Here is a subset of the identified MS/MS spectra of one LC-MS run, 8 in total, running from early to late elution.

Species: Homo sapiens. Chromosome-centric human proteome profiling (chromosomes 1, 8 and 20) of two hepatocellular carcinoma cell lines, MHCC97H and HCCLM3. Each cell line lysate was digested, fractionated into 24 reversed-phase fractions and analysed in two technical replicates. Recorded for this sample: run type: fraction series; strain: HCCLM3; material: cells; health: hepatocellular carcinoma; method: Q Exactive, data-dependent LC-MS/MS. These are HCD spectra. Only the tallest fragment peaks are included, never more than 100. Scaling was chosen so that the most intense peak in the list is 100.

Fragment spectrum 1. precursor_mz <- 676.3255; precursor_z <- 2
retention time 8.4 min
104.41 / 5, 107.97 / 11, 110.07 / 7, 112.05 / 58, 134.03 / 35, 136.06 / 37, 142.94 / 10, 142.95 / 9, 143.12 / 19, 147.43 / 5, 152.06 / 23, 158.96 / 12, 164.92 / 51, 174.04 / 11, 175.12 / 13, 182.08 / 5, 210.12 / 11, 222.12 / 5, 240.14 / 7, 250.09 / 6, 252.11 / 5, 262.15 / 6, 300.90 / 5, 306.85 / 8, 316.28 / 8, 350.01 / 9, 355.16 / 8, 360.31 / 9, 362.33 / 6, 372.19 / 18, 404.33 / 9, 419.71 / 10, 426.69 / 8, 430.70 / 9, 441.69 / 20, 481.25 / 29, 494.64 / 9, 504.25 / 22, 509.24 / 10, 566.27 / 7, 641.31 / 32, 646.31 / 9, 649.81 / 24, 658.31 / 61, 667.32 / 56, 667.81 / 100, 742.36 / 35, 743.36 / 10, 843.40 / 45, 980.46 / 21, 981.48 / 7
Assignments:
110.07: Imm-H
175.12: y1
240.14: b2-H2O
262.15: y2
355.16: b3-NH3
372.19: b3
481.25: a4
504.25: y4
509.24: b4
641.31: y5
667.32: precursor-H2O^2
667.81: precursor-NH3^2
742.36: y6
843.40: y7
980.46: y8
First choice: (ac)-SKNHTTHNQSR
ID confidence: 99%
Modified residues: acetylation on the N-terminus
Calculated monoisotopic mass: 1350.6389 Da
Precursor mass error: -1.8 ppm
Residues whose order the peaks leave open: S1-N3, N8-Q9

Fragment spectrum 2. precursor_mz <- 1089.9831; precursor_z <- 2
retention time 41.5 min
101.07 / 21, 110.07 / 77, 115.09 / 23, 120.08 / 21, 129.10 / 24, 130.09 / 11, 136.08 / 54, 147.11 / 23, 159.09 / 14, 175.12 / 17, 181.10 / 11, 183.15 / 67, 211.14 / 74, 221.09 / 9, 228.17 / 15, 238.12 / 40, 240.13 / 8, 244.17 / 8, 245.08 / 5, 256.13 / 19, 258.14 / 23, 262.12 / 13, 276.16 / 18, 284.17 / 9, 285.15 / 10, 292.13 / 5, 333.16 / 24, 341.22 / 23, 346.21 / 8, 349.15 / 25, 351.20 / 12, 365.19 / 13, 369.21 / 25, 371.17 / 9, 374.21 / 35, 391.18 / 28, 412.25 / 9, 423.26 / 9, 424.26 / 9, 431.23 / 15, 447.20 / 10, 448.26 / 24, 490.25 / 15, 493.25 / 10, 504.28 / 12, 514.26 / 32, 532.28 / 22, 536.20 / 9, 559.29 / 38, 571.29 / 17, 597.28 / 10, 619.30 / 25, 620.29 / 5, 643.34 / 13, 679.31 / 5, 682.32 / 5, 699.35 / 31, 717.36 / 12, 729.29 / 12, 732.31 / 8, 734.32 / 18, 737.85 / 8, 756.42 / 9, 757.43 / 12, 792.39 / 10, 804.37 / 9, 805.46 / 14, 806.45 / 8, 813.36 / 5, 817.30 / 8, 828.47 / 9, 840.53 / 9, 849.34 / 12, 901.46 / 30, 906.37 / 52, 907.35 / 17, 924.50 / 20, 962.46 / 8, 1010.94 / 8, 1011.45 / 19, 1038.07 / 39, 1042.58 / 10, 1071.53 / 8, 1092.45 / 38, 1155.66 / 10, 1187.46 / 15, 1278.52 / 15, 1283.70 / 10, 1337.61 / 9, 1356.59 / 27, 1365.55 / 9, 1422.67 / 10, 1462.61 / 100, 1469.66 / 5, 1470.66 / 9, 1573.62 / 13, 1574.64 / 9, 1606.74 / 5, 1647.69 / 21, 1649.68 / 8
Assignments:
101.07: Imm-Q
129.10: y1-H2O
130.09: y1-NH3
136.08: Imm-Y
147.11: y1
159.09: Imm-W
183.15: int. PL-CO
211.14: int. PL
221.09: int. YG
238.12: b3-H2O
245.08: int. DE
256.13: b3
258.14: y2-H2O
276.16: y2
341.22: a4
349.15: int. YGQ
351.20: b4-H2O
369.21: b4
371.17: int. PSW
374.21: int. PLY
391.18: y3
431.23: int. PLYG
490.25: y4
514.26: b5-H2O
532.28: b5
559.29: int. PLYGQ
571.29: b6-H2O
619.30: y5
699.35: b7-H2O
717.36: b7
734.32: y6
849.34: y7
906.37: y8
1092.45: y9
1278.52: y10
1365.55: y11
1462.61: y12
1647.69: y14
First choice: GTPLYGQPSWWGDDEVDEK
ID confidence: 99%
Modified residues: none
Calculated monoisotopic mass: 2177.9542 Da
Precursor mass error: -1.2 ppm
Residues whose order the peaks leave open: G1-P3, G6-Q7

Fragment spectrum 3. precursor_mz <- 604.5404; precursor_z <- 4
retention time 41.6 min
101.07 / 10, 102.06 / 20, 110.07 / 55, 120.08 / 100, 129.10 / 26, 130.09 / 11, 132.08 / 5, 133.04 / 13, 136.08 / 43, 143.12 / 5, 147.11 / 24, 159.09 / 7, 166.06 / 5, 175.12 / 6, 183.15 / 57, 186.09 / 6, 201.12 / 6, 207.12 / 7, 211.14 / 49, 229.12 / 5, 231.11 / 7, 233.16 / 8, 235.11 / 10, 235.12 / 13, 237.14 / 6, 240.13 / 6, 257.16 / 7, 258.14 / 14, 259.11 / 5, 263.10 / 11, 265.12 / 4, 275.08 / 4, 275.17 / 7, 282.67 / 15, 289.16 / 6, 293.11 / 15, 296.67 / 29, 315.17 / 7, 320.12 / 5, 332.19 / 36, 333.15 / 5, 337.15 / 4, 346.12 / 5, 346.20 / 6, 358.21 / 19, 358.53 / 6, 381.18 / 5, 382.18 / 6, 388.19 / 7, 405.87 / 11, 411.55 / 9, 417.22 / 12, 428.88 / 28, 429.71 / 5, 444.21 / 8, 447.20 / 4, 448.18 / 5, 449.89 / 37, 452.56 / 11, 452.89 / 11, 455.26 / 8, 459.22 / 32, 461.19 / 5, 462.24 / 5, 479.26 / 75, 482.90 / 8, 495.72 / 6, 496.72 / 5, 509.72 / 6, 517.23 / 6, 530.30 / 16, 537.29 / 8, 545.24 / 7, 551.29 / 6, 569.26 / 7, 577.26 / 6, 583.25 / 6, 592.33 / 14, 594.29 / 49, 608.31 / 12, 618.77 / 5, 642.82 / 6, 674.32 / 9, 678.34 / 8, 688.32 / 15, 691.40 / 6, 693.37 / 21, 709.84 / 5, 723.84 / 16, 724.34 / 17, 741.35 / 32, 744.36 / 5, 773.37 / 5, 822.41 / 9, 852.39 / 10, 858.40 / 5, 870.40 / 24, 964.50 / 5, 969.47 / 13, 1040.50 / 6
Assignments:
101.07: Imm-Q
102.06: Imm-E
110.07: Imm-H
120.08: Imm-F
129.10: y1-H2O
130.09: y1-NH3
133.04: Imm-C(cam)
147.11: y1
183.15: a2
186.09: int. GQ
201.12: int. VE-CO
207.12: int. PH-CO
211.14: b2
229.12: int. VE
235.11: int. FN(deam)-CO
235.12: int. PH
237.14: int. HV
240.13: y4^2
257.16: y2-H2O
258.14: y2-NH3
263.10: int. FN(deam)
275.08: int. NC(cam)
275.17: y2
296.67: b5^2
315.17: y3-NH3
320.12: int. N(deam)FG
332.19: y3
333.15: int. FGQ
346.12: int. NC(cam)A
346.20: b6^2
358.21: b3
405.87: b10^3
448.18: int. N(deam)FGQ
455.26: b4
459.22: b11^3
479.26: y4
482.90: b12^3
551.29: b9^2
577.26: y5-NH3
592.33: b5
594.29: y5
608.31: b10^2
688.32: b11^2
691.40: b6
723.84: b12^2
724.34: b12^2 M+1
741.35: y6
744.36: int. PHVLC(cam)H
773.37: b13^2
852.39: y7-H2O
870.40: y7
964.50: b8
969.47: y8
1040.50: y9
First choice: PLFPHVLC(cam)HNC(cam)AVEFN(deam)FGQK
ID confidence: 99%
Modified residues: carbamidomethylation on C8, carbamidomethylation on C11 and deamidation on N16
Calculated monoisotopic mass: 2414.1300 Da
Precursor mass error: +1.0 ppm
Residues whose order the peaks leave open: P1-L2, L7-C8

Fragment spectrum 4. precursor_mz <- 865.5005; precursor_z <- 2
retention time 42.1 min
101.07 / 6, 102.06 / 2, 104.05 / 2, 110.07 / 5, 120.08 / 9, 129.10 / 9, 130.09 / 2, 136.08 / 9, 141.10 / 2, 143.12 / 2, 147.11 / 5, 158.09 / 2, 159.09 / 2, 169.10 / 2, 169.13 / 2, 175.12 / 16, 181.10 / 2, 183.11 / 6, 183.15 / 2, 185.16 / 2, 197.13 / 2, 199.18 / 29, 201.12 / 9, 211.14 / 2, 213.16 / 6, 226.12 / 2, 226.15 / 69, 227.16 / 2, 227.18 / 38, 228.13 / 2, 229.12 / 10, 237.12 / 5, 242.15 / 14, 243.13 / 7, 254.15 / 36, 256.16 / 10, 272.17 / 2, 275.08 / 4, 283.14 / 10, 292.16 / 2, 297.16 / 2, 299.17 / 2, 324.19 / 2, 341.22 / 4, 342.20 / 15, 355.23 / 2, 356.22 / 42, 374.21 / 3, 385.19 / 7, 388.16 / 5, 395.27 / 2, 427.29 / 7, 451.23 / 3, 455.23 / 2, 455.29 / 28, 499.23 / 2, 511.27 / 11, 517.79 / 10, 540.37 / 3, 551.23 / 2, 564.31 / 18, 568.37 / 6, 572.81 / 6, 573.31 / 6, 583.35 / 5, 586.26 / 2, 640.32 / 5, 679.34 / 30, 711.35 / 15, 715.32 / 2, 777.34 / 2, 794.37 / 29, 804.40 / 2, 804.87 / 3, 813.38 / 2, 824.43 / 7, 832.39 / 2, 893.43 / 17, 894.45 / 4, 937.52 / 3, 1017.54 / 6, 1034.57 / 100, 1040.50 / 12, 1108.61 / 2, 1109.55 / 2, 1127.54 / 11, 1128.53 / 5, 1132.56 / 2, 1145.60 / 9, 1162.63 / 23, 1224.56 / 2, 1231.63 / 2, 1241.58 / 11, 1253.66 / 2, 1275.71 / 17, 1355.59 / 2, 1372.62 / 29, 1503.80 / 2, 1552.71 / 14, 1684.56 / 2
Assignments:
101.07: Imm-Q
102.06: Imm-E
110.07: Imm-H
158.09: y1-NH3
175.12: y1
183.15: int. PL-CO
185.16: int. VL-CO
199.18: a2
201.12: int. EV-CO
211.14: int. PL
213.16: int. VL
226.12: int. QP
227.18: b2
229.12: int. EV
242.15: int. LQ
243.13: int. IE
324.19: int. IEV-H2O
341.22: int. VLQ
342.20: int. IEV
356.22: b3
374.21: y3
395.27: int. PLIA
427.29: a4
451.23: int. IAEH
455.29: b4
511.27: y4
517.79: y9^2
540.37: a5
568.37: b5
572.81: y10-H2O^2
573.31: y10-NH3^2
640.32: y5
711.35: y6
824.43: y7
937.52: y8
1017.54: y9-NH3
1034.57: y9
1145.60: y10-NH3
1162.63: y10
1275.71: y11
First choice: LIEVLQPLIAEHQAR
ID confidence: 99%
Modified residues: none
Calculated monoisotopic mass: 1728.9887 Da
Precursor mass error: -1.3 ppm
Residues whose order the peaks leave open: Q13-A14

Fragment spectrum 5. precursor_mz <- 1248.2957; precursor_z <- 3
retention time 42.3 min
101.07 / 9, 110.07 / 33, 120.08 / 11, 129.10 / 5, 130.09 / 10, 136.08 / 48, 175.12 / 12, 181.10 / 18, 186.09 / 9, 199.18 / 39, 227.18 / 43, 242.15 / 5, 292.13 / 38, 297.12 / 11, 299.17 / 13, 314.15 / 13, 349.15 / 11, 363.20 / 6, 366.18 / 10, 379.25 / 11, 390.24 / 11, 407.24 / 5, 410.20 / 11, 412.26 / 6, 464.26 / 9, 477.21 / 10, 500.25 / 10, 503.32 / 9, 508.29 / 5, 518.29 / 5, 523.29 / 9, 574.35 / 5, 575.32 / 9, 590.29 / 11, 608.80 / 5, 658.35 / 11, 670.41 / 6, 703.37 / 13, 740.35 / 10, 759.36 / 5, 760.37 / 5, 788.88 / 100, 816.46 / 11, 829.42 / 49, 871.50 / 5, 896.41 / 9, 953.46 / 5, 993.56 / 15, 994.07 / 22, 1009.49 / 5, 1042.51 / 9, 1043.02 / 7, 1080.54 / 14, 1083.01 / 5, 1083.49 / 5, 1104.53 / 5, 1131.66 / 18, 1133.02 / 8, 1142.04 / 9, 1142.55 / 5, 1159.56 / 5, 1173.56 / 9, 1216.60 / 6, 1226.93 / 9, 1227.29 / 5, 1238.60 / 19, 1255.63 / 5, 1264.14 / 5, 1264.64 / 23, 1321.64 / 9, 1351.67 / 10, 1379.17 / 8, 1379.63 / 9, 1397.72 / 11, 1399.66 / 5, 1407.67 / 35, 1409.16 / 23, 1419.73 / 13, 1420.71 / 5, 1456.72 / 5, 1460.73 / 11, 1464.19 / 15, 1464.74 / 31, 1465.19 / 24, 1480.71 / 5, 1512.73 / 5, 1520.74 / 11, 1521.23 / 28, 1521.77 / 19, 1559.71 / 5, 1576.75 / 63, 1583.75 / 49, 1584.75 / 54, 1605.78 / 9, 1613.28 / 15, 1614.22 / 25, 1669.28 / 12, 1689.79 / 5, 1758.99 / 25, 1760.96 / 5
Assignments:
101.07: Imm-Q
110.07: Imm-H
136.08: Imm-Y
175.12: y1
199.18: a2
227.18: b2
299.17: int. GQL
314.15: int. QGQ
349.15: int. YQG
363.20: y3
390.24: b3
412.26: int. GQLL
477.21: int. YQGQ
518.29: b4
575.32: b5
703.37: b6
740.35: y12^2
759.36: y6
788.88: y13^2
816.46: b7
896.41: y7
1009.49: y8
1042.51: y18^2
1216.60: b11
1255.63: y22-NH3^2
1264.14: y22^2
1321.64: y23^2
1379.17: y24^2
1407.67: y25^2
1464.19: y26^2
1520.74: y27^2
1521.23: y27^2 M+1
1559.71: y13-NH3
1576.75: y13
1613.28: y29^2
First choice: LIYQGQLLGDDTQTLGSLHLPPNC(cam)VLHC(cam)HVSTR
ID confidence: 99%
Modified residues: carbamidomethylation on C24 and carbamidomethylation on C28
Calculated monoisotopic mass: 3741.8719 Da
Precursor mass error: -1.8 ppm
Residues whose order the peaks leave open: T12-L15, G16-L20, P22-V25, C28-V30, S31-T32

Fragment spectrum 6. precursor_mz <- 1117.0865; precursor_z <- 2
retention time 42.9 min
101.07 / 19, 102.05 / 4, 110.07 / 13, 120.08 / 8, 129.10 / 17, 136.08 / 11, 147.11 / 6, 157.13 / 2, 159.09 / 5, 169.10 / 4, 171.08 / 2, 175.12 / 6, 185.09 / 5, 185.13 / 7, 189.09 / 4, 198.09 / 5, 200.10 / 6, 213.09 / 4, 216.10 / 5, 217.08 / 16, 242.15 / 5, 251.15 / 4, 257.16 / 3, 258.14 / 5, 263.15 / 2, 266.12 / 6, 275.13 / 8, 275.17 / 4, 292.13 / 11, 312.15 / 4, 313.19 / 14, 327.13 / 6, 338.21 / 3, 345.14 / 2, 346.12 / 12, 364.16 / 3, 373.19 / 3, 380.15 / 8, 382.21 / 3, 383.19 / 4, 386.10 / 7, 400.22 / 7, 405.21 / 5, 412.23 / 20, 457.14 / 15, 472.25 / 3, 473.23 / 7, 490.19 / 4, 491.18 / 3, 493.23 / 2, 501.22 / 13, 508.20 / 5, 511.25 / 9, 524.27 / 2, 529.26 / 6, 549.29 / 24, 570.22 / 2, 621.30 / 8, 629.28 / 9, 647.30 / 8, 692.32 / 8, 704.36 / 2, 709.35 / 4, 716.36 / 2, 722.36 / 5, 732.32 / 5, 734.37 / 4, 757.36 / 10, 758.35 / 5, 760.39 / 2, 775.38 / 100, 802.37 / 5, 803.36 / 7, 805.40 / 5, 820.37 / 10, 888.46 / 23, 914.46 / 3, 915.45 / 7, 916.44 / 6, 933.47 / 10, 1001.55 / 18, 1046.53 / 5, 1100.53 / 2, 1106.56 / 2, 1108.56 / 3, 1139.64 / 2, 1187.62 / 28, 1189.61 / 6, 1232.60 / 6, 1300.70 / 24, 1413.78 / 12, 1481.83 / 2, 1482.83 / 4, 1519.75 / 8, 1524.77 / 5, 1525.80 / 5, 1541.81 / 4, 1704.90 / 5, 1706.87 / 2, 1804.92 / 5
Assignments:
101.07: Imm-Q
102.05: Imm-E
110.07: Imm-H
129.10: y1-H2O
136.08: Imm-Y
147.11: y1
157.13: a2
185.13: b2
189.09: int. SE-CO
198.09: int. QS-H2O
200.10: int. AQ
216.10: int. QS
217.08: int. SE
242.15: int. QL
257.16: y2-H2O
258.14: y2-NH3
266.12: int. HQ
275.13: int. HH
275.17: y2
292.13: int. YQ
313.19: b3
327.13: int. QSE-H2O
345.14: int. QSE
364.16: int. PEH
380.15: int. SEY
382.21: b4-H2O
383.19: b4-NH3
400.22: b4
405.21: int. YQL
412.23: y3
501.22: int. PEHH
508.20: int. QSEY
511.25: b5-H2O
529.26: b5
549.29: y4
629.28: int. PEHHQ
692.32: b6
757.36: y6-H2O
758.35: y6-NH3
775.38: y6
802.37: b7-H2O
803.36: b7-NH3
820.37: b7
888.46: y7
915.45: b8-H2O
916.44: b8-NH3
933.47: b8
1001.55: y8
1108.56: precursor-NH3^2
1187.62: y10
1232.60: b11
1300.70: y11
1413.78: y12
1541.81: y13
1704.90: y14
1804.92: b16-NH3
First choice: LAQSEYQLLADIIPEHHQK
ID confidence: 99%
Modified residues: none
Calculated monoisotopic mass: 2232.1539 Da
Precursor mass error: +2.0 ppm
Residues whose order the peaks leave open: L1-A2, A10-D11, P14-E15

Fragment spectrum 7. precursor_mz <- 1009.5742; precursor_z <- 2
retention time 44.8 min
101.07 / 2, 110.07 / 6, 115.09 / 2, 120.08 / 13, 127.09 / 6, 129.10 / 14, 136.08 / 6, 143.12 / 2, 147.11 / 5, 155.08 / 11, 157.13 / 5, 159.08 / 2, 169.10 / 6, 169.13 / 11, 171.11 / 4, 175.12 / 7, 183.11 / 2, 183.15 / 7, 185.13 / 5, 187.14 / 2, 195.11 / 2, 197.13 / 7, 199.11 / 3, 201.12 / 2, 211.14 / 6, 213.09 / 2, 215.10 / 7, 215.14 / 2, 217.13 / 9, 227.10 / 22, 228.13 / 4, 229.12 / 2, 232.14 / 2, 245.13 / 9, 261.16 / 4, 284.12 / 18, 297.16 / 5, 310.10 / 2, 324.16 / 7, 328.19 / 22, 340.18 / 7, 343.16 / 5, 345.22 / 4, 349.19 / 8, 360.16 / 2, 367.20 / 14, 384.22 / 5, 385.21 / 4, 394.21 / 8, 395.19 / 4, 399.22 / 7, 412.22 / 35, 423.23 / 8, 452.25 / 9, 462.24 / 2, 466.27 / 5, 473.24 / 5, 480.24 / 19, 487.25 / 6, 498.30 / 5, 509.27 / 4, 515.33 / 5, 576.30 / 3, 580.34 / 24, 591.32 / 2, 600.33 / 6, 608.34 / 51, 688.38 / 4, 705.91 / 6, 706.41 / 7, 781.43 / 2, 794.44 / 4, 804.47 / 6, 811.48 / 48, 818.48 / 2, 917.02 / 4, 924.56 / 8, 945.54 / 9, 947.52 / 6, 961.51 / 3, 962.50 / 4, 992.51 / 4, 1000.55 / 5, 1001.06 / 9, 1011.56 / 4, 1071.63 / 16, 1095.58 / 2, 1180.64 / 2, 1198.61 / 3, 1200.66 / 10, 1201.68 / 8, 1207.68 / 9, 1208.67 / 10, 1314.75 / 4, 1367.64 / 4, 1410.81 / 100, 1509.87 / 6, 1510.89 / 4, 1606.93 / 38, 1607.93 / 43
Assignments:
101.07: Imm-Q
120.08: Imm-F
127.09: int. GP-CO
143.12: int. GL-CO
155.08: int. GP
169.10: b2-NH3
169.13: int. PV-CO
171.11: int. GL
175.12: y1
183.15: int. PL-CO
197.13: int. PV
199.11: int. PE-CO
211.14: int. PL
227.10: int. PE
232.14: y2
261.16: int. FI
284.12: int. GPE
297.16: int. PAQ
324.16: int. PEP
340.18: int. PLE
345.22: y3
384.22: a4
394.21: b4-H2O
395.19: b4-NH3
412.22: b4
423.23: int. PEPV
487.25: int. PLEF
509.27: b5
515.33: y5
580.34: a6
608.34: b6
688.38: b13^2
705.91: y13^2
706.41: y13^2 M+1
794.44: y8-NH3
811.48: y8
818.48: b8
917.02: y17^2
924.56: y9
945.54: y18^2
947.52: b9
1001.06: precursor-NH3^2
1071.63: y10
1200.66: y11
1207.68: b11
1410.81: y13
1509.87: y14
1606.93: y15
1607.93: y15 M+1
First choice: KGPEPVPLEFIPAQGLLGR
ID confidence: 99%
Modified residues: none
Calculated monoisotopic mass: 2017.1360 Da
Precursor mass error: -1.1 ppm
Residues whose order the peaks leave open: P3-E4, P7-L8, P12-A13, G15-L16

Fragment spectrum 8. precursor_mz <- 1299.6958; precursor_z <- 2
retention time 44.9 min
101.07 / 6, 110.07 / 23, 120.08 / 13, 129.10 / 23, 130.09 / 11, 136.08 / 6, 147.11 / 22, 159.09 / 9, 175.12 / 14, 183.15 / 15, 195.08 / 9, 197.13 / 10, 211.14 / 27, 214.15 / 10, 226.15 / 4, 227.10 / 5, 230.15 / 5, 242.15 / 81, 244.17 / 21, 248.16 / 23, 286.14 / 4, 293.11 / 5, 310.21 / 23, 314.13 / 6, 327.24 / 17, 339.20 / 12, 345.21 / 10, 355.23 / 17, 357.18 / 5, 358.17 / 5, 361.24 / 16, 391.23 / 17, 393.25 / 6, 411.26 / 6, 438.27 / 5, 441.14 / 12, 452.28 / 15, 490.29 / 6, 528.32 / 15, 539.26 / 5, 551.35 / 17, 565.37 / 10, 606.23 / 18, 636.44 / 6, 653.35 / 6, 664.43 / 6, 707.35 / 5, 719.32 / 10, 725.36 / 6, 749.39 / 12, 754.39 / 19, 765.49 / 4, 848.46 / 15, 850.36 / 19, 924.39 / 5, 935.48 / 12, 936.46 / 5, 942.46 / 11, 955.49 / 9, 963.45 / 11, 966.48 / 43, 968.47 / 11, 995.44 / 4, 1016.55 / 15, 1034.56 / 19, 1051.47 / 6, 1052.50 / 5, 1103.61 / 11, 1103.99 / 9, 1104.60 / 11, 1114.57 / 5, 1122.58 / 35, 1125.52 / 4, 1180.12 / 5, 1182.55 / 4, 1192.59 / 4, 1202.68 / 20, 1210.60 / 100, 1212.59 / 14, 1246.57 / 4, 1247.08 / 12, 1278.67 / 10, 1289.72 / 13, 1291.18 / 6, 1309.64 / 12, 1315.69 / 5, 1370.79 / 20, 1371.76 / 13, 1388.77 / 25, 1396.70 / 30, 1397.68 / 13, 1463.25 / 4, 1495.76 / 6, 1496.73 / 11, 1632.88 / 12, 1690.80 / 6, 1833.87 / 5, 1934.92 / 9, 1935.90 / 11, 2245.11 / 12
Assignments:
101.07: a2
110.07: Imm-H
120.08: Imm-F
129.10: y1-H2O
130.09: y1-NH3
136.08: Imm-Y
147.11: y1
183.15: int. LP-CO
197.13: int. VP
211.14: int. LP
214.15: a3
230.15: y2-H2O
242.15: b3
248.16: y2
293.11: int. YE
310.21: int. PLV
314.13: int. PDT
327.24: a4
355.23: b4
361.24: y3
411.26: int. PLVT
452.28: b5
490.29: y4
565.37: b6
606.23: int. PDTYE
636.44: a7
653.35: y5
664.43: b7
719.32: int. PDTYEI
754.39: y6
765.49: b8
966.48: y8
1103.61: b12
1122.58: y21^2
1192.59: y10-H2O
1202.68: b13
1210.60: y10
1289.72: b14
1291.18: precursor-NH3^2
1309.64: y11
1370.79: b15-H2O
1388.77: b15
1396.70: y12
1495.76: y13
1833.87: y17
1934.92: y18
First choice: AGILPLVTGSGHVSVPFPDTYEITK
ID confidence: 99%
Modified residues: none
Calculated monoisotopic mass: 2597.3741 Da
Precursor mass error: +1.1 ppm
Residues whose order the peaks leave open: A1-I3, G9-H12, P16-F17, P18-D19